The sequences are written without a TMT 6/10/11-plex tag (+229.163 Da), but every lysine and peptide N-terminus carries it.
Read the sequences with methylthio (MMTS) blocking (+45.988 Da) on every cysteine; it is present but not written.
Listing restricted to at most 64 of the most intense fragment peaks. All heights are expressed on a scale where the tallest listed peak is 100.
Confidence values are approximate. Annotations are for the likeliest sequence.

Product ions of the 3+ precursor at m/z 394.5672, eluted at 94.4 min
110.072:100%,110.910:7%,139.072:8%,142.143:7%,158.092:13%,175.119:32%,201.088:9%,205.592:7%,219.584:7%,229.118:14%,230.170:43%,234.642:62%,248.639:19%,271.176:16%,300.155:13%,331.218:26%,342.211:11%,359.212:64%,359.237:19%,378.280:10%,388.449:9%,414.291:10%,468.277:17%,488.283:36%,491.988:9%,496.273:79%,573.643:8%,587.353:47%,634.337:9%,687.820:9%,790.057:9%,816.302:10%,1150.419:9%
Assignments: 110.072 imm(H) | 158.092 y1-NH3 | 175.119 y1 | 201.088 int(EA) | 229.118 int(VE) | 230.170 cleaved tag | 248.639 b2 2+ | 271.176 y2-NH3 | 300.155 int(VEA) | 331.218 a1 | 342.211 y3-NH3 | 359.212 b1 | 359.237 y3 | 468.277 a2 | 488.283 y4 | 496.273 b2 | 587.353 y5
Possible sequences:
#1 EHVVEALR (high)
Mods: only the fixed ones
Intensity explained: 75%
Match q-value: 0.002
Measured neutral mass: 1180.680 Da
Residues the ladder does not order: A6-L7

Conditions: The sample is from Oryctolagus cuniculus. Recorded for this sample: strain: New Zealand White; material: left ventricular myocardium; tmt channels: daunorubicin-treated and saline control, 3 animals each. The peptides come from proteins digested with trypsin. Tandem mass spectra were obtained on Q Exactive by means of HCD fragmentation.